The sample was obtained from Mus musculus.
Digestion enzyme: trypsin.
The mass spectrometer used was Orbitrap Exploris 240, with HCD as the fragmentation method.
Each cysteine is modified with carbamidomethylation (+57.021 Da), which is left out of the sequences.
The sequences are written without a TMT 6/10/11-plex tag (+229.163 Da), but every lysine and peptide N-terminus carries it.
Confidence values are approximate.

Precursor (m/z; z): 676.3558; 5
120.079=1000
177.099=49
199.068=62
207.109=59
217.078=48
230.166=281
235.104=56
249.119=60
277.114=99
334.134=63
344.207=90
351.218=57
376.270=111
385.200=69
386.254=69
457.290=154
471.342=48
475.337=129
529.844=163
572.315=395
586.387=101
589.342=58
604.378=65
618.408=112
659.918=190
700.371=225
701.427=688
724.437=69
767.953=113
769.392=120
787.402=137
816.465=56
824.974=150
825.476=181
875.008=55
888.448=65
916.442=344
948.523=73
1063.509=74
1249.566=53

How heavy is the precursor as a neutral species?
3376.743 Da, which is the difference m/z − 1.00728 multiplied by 5.

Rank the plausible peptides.
1) NIDQSEFEGFSFVNSEFLKPEVK - 99%

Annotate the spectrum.
y_1 376.270; y_2 475.337; y_3 604.378; y_4 701.427; y_4 2+ 351.218; y_5 2+ 529.844; y_6 2+ 586.387; y_7 2+ 659.918; y_8 2+ 724.437; y_9 2+ 767.953; y_10 2+ 824.974; b_1 344.207; b_2 457.290; b_3 572.315; b_4 700.371; b_5 787.402; b_6 916.442; b_7 1063.509; b_9 1249.566; y_10-NH3 2+ 816.465; b_5-H2O 769.392; a_6 888.448; int. SE-H2O 199.068; int. FS-CO 207.109; int. SE 217.078; int. FS 235.104; int. EF-CO 249.119; int. EF 277.114; int. FEG 334.134; int. LK 471.342; int. FLK 618.408; Imm-F 120.079; tag ion 230.166; y_10 2+ 13C 825.476

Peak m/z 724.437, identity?
m/z 724.437 represents y_8 2+, namely the last 8 residues (EFLKPEVK), charge 2+.